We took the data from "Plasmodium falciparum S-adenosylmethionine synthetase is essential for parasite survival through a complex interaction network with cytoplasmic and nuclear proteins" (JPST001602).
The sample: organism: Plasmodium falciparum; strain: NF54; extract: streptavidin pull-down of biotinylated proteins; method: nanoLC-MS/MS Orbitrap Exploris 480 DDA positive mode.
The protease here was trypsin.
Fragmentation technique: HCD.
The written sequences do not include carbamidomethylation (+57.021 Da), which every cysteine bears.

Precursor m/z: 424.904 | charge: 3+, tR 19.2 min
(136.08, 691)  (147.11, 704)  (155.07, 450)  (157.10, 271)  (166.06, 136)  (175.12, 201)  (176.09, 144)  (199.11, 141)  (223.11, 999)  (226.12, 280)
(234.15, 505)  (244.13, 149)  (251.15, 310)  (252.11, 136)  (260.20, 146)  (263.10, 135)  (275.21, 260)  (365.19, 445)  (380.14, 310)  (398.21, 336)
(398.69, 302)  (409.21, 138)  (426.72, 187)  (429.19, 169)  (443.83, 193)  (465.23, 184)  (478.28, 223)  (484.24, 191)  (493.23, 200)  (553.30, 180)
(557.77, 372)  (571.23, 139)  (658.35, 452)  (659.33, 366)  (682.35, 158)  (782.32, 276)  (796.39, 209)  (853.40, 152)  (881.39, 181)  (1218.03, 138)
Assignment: IHNLIEYDKK
Est. probability: 99%
PTMs: none | Molecular formula: C58H93N15O17 | Order taken from the database: I1-H2, Y7-D8
Peak labels: 147.11 = y1; 275.21 = y2; 553.30 = y4; 682.35 = y5; 398.21 = y6²⁺; 251.15 = b2; 365.19 = b3; 478.28 = b4; 136.08 = imm Y